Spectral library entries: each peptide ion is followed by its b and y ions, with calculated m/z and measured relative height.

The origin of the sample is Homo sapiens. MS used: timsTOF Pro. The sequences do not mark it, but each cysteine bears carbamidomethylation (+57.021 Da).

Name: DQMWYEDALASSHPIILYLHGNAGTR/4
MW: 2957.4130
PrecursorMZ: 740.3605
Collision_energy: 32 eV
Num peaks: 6
244.0928 60 b2
375.1333 100 b3
575.2896 75 y6
824.9495 43 y15²⁺
825.4326 56 y8
903.9841 62 y17²⁺

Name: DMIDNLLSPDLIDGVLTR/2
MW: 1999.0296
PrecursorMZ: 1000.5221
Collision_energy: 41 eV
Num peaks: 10
360.1588 91 b3
389.2507 100 y3
589.2286 69 b5
660.3675 96 y6
702.3127 85 b6
815.3968 62 b7
1098.6154 57 y10
1185.6473 48 y11
1227.5925 10 b11
1298.7314 42 y12

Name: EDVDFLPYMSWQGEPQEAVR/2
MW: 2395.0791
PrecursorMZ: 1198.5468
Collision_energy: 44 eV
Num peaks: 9
345.2245 80 y3
459.1722 69 b4
606.2406 87 b5
719.3246 45 b6
828.4210 64 y7
979.4407 42 b8
1013.5010 24 y9
1110.4812 100 b9
1199.5803 89 y10

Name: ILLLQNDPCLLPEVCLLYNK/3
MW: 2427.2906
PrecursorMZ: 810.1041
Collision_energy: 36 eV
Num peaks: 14
340.2595 15 b3
424.2191 38 y3
568.2944 100 y9²⁺
624.8365 98 y10²⁺
650.3872 46 y5
695.4450 48 b6
810.4178 39 y6
810.4720 48 b7
907.5247 38 b8
909.4863 28 y7
1067.5554 63 b9
1135.5817 54 y9
1180.6394 52 b10
1248.6656 62 y10

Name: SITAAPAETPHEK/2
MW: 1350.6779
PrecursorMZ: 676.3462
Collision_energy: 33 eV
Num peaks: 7
444.2453 21 b5
611.3148 100 y5
612.3351 57 b7
740.3574 53 y6
741.3777 31 b8
842.4254 81 b9
908.4472 46 y8

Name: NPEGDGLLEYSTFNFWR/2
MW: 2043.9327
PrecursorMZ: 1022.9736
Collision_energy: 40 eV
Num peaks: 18
212.1030 49 b2
361.1983 58 y2
398.1670 29 b4
508.2667 32 y3
513.1940 43 b5
570.2155 61 b6
622.3096 54 y4
683.2995 43 b7
769.3780 28 y5
796.3835 100 b8
870.4257 74 y6
925.4261 11 b9
957.4577 29 y7
1088.4895 27 b10
1120.5210 28 y8
1249.5636 26 y9
1362.6477 24 y10
1475.7318 29 y11

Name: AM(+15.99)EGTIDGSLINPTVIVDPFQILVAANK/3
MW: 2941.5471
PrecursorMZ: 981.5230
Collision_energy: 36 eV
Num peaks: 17
332.1928 53 y3
403.2299 59 y4
502.2984 84 y5
502.3004 74 y9²⁺
506.1915 36 b5
550.8268 95 y10²⁺
608.3402 100 y11²⁺
619.2756 96 b6
714.4165 76 y13²⁺
734.3026 54 b7
863.0009 34 y16²⁺
878.3560 46 b9
1003.5935 15 y9
1100.6462 49 y10
1104.5242 14 b11
1215.6732 30 y11
1218.5671 16 b12

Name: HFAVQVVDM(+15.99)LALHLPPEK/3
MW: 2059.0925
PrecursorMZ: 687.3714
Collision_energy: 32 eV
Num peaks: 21
285.1346 84 b2
341.6872 100 b6²⁺
373.2082 14 y3
448.7349 94 b8²⁺
455.2401 33 b4
470.2609 42 y4
522.2526 48 b9²⁺
582.8259 100 y10²⁺
583.2987 38 b5
583.3450 40 y5
640.3394 55 y11²⁺
682.3671 87 b6
739.3846 92 b13²⁺
781.4355 50 b7
795.9267 62 b14²⁺
833.4880 40 y7
852.9713 61 y15²⁺
896.4625 29 b8
904.5251 16 y8
957.5007 48 b17²⁺
1017.6091 68 y9